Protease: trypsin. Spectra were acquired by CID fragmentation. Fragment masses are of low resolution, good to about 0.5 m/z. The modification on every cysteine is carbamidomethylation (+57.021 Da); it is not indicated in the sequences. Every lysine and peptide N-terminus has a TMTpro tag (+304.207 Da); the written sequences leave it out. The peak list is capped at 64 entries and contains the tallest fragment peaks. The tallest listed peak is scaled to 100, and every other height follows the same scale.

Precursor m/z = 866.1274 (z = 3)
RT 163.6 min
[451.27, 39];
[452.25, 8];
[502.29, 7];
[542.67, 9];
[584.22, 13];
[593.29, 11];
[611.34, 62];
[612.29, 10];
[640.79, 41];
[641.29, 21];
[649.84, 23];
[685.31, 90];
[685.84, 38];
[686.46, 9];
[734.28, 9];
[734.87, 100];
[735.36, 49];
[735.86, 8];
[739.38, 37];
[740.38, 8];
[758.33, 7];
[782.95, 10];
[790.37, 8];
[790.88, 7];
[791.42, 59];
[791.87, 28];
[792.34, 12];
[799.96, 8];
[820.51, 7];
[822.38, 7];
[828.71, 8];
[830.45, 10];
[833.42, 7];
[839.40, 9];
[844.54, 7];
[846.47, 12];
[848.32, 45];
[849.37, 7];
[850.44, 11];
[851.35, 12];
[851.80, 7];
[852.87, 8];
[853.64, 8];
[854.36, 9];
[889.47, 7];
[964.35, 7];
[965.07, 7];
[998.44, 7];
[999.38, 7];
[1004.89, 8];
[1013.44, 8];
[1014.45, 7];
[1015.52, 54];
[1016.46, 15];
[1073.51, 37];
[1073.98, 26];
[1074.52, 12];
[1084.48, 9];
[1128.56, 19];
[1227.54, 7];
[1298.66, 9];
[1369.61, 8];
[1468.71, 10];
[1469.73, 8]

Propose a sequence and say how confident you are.
AGGFNDFATLAVIFEQCK, 0.99

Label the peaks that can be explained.
  451.27 y1
  611.34 y2
  739.38 y3
  1015.52 y5
  1128.56 y6
  1227.54 y7
  1013.44 b7
  1084.48 b8
  1369.61 b11
  685.31 b11^2+
  1468.71 b12
  734.87 b12^2+
  791.42 b13^2+
  1073.51 b17^2+
  850.44 y4-H2O
  851.35 y4-NH3
  998.44 y5-NH3
  848.32 b6-H2O
  584.22 b9-H2O^2+
  640.79 b10-H2O^2+
  593.29 b9^2+ or y2-H2O
  649.84 b10^2+ or y8^2+
  1298.66 y8 or b10
  452.25 y1 isotope
  612.29 y2 isotope
  740.38 y3 isotope
  1016.46 y5 isotope
  1469.73 b12 isotope

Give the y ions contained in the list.
y1, y2, y3, y5, y6 and y7.

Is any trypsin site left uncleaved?
There are none.

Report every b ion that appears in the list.
b7, b8, b11, b12, b13 and b17.

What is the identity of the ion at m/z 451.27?
m/z 451.27 is y1: the last residue (K), charge 1+.